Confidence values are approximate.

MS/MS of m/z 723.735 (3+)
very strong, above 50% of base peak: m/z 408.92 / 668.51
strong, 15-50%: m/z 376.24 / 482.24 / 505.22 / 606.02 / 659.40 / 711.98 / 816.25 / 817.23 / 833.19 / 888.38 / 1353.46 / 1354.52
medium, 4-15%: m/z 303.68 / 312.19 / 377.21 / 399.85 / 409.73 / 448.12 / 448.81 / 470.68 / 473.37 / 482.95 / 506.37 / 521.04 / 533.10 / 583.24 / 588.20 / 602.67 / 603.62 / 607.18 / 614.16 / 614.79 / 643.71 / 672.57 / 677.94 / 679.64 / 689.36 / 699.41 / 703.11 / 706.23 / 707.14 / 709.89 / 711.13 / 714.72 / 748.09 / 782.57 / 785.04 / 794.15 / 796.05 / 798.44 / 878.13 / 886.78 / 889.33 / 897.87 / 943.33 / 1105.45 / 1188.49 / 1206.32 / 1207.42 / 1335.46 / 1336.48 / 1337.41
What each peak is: y1 (376.24), y2 (505.22), y3 (606.02), y3^2 (303.68), y5 (816.25), y5^2 (408.92), y6^2 (482.24), y8^2 (614.16), y11^2 (794.15), y13^2 (886.78), y14^2 (943.33), b6 (583.24), b7 (711.98), b10 (1105.45), b11 (1206.32), b12 (1353.46), b14^2 (782.57), b15^2 (833.19), y3-H2O (588.20), b11-H2O (1188.49), b12-H2O (1335.46), b12-H2O^2 (668.51), b16-H2O^2 (888.38), y1+i (377.21), y2+i (506.37), y3+i (607.18), y5+i (817.23), b12-H2O+i (1336.48), b12+i (1354.52)
Peptide: VLALSVETEYTFPLTEK[TMT6plex], probability 0.99
Calculated mass: 2168.1819 Da

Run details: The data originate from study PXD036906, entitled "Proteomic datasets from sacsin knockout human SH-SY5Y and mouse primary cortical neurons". Sample source (organism): Mus musculus. The protease here was trypsin. Method used for fragmentation: CID. Fragment masses are of low resolution, good to about 0.5 m/z.